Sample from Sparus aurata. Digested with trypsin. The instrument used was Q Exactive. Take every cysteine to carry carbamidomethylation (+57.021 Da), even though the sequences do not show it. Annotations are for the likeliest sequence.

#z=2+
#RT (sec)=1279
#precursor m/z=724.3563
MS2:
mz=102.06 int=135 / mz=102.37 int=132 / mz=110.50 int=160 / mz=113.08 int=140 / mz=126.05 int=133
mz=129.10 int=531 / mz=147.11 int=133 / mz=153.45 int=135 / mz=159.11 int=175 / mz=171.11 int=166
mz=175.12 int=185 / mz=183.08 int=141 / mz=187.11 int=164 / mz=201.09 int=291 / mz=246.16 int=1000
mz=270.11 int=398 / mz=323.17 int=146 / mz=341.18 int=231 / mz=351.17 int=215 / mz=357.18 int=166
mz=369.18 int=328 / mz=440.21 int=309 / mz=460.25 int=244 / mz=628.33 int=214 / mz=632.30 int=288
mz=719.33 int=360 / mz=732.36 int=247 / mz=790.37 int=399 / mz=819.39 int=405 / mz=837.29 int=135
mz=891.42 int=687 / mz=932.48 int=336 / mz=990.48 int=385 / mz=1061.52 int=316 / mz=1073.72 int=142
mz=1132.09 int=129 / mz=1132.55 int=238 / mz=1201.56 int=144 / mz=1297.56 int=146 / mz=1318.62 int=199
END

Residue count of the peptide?
15 residues.

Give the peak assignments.
a1 at 102.06 | y1-H2O at 129.10 | y1 at 147.11 | int SV-CO at 159.11 | int VA at 171.11 | b2-H2O at 183.08 | int SV at 187.11 | b2 at 201.09 | b3-H2O at 270.11 | y7-H2O++ at 351.17 | b4-H2O at 369.18 | b5-H2O at 440.21 | y4 at 460.25 | y6 at 632.30 | y7 at 719.33 | y8 at 790.37 | y9 at 891.42 | y10 at 990.48 | y11 at 1061.52

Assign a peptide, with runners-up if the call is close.
EASVAVTASGDNQAK
Assignment confidence: 99%
Further peaks fit a co-eluting peptide: KGEAELSSGVQDAR/2 at m/z 723.86, with y1 at 175.12 | y2 at 246.16 | b6 at 628.33 | y7 at 732.36 | y8 at 819.39 | y9 at 932.48 | y11 at 1132.55 | b12 at 1201.56 | y13 at 1318.62